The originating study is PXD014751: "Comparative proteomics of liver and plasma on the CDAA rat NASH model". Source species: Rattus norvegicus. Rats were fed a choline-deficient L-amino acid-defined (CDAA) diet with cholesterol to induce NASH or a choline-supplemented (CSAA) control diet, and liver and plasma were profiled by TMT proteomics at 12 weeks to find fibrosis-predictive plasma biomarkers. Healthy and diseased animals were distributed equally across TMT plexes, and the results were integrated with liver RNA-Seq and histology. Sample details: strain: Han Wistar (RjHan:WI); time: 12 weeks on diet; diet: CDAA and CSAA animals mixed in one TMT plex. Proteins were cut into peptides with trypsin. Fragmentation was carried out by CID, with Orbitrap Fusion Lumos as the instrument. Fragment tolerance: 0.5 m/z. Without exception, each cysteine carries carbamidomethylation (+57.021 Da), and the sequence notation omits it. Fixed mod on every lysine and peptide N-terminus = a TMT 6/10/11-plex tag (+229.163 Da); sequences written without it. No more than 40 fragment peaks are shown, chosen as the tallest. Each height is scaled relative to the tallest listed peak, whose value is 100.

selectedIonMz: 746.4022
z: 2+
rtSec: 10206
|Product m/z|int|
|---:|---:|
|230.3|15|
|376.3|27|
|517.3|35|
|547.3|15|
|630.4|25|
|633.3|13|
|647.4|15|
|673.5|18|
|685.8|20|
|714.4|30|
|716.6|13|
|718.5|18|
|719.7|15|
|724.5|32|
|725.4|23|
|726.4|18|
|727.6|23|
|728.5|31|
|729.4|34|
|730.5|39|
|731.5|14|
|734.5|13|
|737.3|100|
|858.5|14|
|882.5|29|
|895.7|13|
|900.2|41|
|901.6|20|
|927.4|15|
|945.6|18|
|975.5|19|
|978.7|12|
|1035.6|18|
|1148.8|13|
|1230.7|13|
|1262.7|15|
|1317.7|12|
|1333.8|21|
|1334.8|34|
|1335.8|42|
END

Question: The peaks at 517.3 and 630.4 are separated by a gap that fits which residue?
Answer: Difference 113.1, in line with leucine or isoleucine (L/I) (residue mass 113.1).

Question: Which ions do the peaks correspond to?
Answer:
547.3  y4
975.5  y8
517.3  b3
630.4  b4
858.5  b6
945.6  b7
1230.7  b9
1317.7  b10
927.4  b7-H2O
737.3  p-H2O++

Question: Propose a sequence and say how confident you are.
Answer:
  GTELDLSWVSR, 99%

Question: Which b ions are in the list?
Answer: b3, b4, b6, b7, b9 and b10.

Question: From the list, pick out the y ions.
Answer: y4 and y8.